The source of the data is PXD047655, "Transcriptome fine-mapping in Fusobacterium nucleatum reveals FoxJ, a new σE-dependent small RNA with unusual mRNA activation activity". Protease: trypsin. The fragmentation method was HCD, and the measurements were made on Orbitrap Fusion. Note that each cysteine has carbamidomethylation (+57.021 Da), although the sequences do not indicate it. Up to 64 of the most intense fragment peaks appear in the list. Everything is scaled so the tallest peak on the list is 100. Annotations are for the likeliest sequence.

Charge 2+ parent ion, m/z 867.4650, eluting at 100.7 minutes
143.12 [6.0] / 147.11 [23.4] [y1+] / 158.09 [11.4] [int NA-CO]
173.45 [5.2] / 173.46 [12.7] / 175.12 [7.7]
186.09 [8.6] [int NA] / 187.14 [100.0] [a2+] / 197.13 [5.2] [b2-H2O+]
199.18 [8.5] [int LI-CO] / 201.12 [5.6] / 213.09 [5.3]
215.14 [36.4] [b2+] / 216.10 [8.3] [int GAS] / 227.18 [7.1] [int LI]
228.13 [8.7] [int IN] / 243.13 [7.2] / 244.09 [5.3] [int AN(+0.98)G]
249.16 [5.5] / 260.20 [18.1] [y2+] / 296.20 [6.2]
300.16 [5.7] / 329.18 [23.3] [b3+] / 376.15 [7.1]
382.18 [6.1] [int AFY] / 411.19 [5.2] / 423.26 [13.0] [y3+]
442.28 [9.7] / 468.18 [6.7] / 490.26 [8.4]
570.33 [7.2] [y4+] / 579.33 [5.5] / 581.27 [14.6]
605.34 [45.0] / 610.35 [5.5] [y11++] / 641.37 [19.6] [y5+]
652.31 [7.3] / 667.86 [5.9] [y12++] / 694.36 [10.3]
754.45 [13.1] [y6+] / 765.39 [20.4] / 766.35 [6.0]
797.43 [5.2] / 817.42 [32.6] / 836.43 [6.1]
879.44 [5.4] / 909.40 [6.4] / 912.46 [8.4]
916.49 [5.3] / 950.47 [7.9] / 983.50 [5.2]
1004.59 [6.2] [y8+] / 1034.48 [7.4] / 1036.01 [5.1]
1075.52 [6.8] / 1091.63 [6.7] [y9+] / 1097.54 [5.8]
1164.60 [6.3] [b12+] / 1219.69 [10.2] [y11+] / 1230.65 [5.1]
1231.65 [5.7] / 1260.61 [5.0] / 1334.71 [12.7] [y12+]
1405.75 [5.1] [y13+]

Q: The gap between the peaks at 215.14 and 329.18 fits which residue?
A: Gap of 114.04 observed, consistent with residue mass 114.04 for asparagine (N).

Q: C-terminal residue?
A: Lysine (K)

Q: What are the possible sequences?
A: TINAN(+0.98)GASHLIAFYIK
How sure: near certain, 99%

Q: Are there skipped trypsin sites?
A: Missed sites: 0.

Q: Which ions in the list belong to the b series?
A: b2, b3 and b12.

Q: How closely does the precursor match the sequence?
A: The expected m/z is 867.4647, making the error +0.4 ppm.

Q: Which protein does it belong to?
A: Outer membrane autotransporter barrel domain protein (HMPREF0397_0489, D5RBA4), residues 3008 to 3023.